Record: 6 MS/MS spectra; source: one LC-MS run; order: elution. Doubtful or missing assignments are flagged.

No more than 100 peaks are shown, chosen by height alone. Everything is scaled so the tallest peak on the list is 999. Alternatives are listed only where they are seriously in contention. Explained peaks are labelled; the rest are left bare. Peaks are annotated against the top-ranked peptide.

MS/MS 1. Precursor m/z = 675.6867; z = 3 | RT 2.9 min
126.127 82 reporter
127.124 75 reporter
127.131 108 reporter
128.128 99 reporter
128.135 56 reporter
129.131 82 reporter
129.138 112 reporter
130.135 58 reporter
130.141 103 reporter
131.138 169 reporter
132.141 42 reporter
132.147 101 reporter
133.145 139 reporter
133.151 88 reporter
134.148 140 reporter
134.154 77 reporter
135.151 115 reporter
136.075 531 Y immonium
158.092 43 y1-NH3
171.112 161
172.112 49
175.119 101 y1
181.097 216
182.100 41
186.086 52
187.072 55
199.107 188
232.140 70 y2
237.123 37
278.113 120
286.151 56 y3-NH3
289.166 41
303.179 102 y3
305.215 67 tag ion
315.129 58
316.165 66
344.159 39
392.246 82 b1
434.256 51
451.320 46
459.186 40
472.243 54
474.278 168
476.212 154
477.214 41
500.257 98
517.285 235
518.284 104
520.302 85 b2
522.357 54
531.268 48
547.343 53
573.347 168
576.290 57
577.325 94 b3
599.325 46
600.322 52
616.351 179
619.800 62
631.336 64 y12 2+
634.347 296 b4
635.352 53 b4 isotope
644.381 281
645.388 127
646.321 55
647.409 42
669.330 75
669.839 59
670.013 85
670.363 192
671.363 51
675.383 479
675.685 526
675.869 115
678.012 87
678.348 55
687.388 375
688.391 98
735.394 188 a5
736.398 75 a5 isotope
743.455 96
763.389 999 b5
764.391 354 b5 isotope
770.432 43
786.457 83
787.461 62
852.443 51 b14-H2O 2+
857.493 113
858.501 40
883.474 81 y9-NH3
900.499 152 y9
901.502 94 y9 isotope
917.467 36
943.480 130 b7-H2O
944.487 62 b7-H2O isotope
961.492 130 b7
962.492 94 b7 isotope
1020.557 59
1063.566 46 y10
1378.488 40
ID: (tmtpro)-SQGGEPTYN(deam)VAVGRAGR as its M+1 isotope (prob. 90%)
Theoretical neutral mass: 2023.0408 Da; Protein: Profilin-2 (PFN2, P35080); Position in protein: 92-108; Taxon: Homo sapiens

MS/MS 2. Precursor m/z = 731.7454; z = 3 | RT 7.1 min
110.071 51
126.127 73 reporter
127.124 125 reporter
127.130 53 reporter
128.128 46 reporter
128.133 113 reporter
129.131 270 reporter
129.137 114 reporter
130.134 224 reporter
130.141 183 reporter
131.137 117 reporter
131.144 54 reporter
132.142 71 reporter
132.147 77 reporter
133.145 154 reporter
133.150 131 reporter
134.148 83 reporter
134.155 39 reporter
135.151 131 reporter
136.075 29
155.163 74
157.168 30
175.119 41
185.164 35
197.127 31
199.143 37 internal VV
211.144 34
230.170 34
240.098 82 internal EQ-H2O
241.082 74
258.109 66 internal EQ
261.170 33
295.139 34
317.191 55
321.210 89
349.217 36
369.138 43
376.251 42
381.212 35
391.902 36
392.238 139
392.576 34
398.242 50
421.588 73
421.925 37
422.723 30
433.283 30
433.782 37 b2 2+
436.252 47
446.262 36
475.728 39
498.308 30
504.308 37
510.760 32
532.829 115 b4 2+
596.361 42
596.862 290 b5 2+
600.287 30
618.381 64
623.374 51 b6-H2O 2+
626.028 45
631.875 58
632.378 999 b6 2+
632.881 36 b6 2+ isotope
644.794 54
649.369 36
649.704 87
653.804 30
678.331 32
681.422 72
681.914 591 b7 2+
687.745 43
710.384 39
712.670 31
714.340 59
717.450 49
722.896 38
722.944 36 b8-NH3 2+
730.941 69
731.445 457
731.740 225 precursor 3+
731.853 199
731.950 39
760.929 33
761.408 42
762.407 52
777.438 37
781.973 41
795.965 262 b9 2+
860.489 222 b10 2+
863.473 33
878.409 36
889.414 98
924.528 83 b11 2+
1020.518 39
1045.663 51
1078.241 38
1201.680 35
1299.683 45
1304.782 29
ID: (tmtpro)-K(tmtpro)EPTQAVVEEQVLD (prob. 99%)
Theoretical neutral mass: 2192.2186 Da; Precursor mass error: -1.9 ppm; Protein: Band 4.1-like protein 2 (EPB41L2, O43491); Position in protein: 100-113; Taxon: Homo sapiens; Termini: one end was not made by the enzyme

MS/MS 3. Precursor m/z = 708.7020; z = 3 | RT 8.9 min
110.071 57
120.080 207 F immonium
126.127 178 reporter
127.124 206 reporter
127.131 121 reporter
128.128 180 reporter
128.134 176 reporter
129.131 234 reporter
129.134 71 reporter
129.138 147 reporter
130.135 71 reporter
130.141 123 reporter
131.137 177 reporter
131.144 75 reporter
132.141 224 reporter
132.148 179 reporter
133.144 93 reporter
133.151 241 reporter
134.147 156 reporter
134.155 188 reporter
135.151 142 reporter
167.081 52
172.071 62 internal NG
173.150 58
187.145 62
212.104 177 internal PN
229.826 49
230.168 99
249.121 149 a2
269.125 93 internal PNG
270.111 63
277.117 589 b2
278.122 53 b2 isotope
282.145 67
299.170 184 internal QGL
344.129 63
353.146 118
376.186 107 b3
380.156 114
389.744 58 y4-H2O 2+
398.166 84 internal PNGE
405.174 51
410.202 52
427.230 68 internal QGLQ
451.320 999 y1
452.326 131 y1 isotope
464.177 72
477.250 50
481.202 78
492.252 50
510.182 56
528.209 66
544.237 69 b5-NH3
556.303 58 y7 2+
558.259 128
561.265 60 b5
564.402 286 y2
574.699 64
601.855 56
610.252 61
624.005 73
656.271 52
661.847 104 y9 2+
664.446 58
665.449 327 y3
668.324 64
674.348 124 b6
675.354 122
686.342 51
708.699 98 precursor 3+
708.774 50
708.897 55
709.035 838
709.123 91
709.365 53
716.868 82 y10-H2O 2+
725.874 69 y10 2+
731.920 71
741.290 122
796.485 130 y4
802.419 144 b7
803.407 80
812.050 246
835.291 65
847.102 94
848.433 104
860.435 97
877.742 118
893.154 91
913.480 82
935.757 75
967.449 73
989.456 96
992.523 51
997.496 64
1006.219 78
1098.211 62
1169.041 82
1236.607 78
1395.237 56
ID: FEVQGLQPNGEEMTLK(tmtpro) (prob. 99%)
Theoretical neutral mass: 2123.0893 Da; Precursor mass error: -2.4 ppm; Protein: Ubiquitin-like modifier-activating enzyme 1 (UBA1, P22314); Position in protein: 958-973; Taxon: Homo sapiens

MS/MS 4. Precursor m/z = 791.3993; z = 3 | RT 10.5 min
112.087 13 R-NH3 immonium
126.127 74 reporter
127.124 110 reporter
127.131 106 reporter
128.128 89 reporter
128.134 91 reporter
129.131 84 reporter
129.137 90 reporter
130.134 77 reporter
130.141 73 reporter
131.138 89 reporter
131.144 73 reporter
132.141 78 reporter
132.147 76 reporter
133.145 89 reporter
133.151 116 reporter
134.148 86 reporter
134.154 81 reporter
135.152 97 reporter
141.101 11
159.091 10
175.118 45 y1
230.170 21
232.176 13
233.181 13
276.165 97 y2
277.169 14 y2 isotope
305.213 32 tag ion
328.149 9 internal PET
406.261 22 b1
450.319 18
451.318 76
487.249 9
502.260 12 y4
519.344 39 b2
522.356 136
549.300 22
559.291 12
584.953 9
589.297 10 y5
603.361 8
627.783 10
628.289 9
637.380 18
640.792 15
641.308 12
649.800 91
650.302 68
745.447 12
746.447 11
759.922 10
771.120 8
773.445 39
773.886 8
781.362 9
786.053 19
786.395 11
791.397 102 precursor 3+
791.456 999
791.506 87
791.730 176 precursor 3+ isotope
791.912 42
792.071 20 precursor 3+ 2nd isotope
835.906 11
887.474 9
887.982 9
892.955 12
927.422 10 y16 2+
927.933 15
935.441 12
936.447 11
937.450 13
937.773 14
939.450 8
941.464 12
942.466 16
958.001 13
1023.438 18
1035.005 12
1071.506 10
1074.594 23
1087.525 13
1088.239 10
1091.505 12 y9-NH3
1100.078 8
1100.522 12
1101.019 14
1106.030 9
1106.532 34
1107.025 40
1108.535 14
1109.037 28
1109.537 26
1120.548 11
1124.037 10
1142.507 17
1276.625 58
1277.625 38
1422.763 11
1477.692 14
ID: (tmtpro)-TLPETLDPAEYNISPETR with a sodium ion in place of a proton (+21.982 Da) (unlocalised) (prob. 90%)
Protein: NADH dehydrogenase [ubiquinone] 1 beta subcomplex subunit 4 (NDUFB4, O95168); Position in protein: 13-30; Taxon: Homo sapiens

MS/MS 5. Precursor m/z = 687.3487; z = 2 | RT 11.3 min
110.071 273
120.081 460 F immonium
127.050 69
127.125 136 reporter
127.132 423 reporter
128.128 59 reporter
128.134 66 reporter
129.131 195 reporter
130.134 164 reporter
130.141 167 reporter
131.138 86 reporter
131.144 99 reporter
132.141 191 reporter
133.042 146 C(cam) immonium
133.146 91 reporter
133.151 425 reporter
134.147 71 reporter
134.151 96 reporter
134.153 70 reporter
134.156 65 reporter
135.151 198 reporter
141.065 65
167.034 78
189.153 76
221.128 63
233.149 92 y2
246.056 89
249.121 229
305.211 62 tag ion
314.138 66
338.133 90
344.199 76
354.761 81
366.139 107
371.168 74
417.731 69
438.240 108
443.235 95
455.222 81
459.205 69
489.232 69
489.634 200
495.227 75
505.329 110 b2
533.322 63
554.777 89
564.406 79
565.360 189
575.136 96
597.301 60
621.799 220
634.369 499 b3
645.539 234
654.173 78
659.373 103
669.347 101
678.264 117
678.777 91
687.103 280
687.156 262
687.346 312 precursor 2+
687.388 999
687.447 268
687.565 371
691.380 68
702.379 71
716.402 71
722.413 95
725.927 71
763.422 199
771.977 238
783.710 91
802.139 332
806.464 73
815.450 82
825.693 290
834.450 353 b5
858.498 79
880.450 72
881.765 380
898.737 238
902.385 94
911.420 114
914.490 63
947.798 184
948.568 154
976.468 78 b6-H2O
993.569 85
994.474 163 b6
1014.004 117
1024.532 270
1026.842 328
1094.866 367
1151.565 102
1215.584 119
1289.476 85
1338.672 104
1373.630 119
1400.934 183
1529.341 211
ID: (tmtpro)-SIEEAC(cam)FTL (prob. 80%); else something else (prob. 20%)

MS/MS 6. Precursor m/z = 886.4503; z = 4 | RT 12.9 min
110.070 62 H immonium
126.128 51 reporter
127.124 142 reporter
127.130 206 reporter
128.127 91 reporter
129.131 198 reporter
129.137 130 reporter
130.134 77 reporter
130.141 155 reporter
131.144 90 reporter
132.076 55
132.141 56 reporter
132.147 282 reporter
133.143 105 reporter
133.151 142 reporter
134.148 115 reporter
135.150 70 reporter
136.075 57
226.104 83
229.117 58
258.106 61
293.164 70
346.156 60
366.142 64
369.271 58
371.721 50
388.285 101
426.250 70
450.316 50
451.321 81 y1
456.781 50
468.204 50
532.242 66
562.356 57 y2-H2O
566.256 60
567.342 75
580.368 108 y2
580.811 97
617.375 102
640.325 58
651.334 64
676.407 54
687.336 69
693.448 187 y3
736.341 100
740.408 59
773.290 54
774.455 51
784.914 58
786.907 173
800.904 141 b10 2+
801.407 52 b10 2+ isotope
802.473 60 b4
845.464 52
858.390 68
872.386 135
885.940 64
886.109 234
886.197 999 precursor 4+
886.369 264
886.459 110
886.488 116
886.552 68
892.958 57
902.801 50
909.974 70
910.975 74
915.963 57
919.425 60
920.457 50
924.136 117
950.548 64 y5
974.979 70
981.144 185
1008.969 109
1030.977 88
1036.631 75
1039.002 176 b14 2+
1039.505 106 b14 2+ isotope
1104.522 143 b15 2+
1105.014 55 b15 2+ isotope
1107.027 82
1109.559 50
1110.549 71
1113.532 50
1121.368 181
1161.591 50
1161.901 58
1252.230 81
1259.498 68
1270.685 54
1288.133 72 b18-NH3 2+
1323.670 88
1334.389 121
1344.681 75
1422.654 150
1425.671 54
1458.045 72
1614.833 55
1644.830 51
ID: (tmtpro)-QQQLEQEQFHAFEEMIRN(deam)QELEK(tmtpro) as its M+1 isotope (prob. 80%); else something else (prob. 20%)

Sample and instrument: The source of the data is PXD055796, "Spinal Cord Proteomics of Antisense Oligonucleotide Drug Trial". The sample derives from Homo sapiens. Peptides were produced with trypsin as the protease. MS instrument: Orbitrap Astral | fragmentation: HCD.